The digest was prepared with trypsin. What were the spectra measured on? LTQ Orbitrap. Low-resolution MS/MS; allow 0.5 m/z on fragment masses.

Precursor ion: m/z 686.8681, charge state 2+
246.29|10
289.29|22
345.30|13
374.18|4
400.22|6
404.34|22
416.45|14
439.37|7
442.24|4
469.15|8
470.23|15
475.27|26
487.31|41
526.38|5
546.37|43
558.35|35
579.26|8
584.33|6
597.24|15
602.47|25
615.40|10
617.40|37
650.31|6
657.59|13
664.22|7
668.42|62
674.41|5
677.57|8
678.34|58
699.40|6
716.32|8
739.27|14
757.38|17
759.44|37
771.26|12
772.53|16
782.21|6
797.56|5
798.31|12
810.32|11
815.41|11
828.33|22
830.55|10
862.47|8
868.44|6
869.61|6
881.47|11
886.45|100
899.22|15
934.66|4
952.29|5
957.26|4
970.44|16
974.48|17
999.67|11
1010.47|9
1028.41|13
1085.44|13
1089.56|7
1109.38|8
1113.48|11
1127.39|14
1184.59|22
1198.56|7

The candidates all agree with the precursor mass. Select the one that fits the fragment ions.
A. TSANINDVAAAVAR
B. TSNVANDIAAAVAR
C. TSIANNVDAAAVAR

Choice A (TSANINDVAAAVAR). Totals of matched b and y ions: 18 for A, 12 for B and 13 for C.

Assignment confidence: high, 90%
Peak annotations: {"y2": 246.29, "y3": 345.30, "y6": 558.35, "y8": 772.53, "y9": 886.45, "y10": 999.67, "y11": 1113.48, "y12": 1184.59, "b4": 374.18, "b7": 716.32, "b8": 815.41, "b11": 1028.41, "b13": 1198.56, "b5-H2O": 469.15, "b5-NH3": 470.23, "b6-NH3": 584.33, "b7-NH3": 699.40, "b8-NH3": 798.31, "b11-H2O": 1010.47, "y5 or b5": 487.31, "p-H2O++": 678.34}